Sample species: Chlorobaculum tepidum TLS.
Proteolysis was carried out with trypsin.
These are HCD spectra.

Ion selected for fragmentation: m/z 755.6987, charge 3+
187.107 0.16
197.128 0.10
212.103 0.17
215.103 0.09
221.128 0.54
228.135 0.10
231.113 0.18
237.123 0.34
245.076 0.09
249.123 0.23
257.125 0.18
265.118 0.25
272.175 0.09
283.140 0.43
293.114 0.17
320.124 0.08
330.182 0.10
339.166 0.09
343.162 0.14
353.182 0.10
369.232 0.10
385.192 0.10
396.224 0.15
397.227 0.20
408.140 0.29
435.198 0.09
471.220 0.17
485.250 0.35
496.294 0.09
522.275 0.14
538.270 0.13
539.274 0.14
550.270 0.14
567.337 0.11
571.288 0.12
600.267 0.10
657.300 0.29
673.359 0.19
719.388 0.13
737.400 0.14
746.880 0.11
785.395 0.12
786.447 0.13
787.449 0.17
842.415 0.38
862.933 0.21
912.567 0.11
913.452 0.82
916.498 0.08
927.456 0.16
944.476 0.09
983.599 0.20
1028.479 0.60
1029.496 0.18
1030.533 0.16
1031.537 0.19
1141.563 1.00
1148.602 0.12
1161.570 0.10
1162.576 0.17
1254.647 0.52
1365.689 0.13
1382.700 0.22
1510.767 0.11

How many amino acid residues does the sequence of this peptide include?
The peptide has 19 residues.

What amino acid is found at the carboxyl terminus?
The residue is arginine (R).

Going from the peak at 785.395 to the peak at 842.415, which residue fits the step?
Observed difference: 57.020. Matching residue: glycine (G). Residue mass: 57.021.

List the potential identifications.
FTYEDVQQILDAGKGDYFR
Probability: 0.99

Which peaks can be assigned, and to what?
- internal DV-28, 187.11
- internal DV, 215.10
- a2, 221.13
- internal VQ, 228.14
- b2-18, 231.11
- internal TY-28, 237.12
- internal ED, 245.08
- b2, 249.12
- internal QQ, 257.13
- internal TY, 265.12
- internal YE, 293.11
- internal DVQ, 343.16
- internal YED, 408.14
- internal DVQQ, 471.22
- y3, 485.25
- y10^2, 571.29
- y5, 657.30
- y13-18^2, 746.88
- y6, 785.40
- y7, 842.42
- y15^2, 862.93
- y8, 913.45
- y16^2, 927.46
- y9, 1028.48
- y10, 1141.56
- y11, 1254.65
- y12-17, 1365.69
- y12, 1382.70
- y13, 1510.77

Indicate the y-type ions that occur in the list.
y3, y5, y6, y7, y8, y9, y10, y11, y12, y13, y15 and y16.

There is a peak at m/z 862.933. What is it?
m/z 862.933, ion y15^2, the last 15 residues (DVQQILDAGKGDYFR), charge 2+.

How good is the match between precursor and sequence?
The m/z should be 755.6989 in theory, so the error is -0.3 ppm.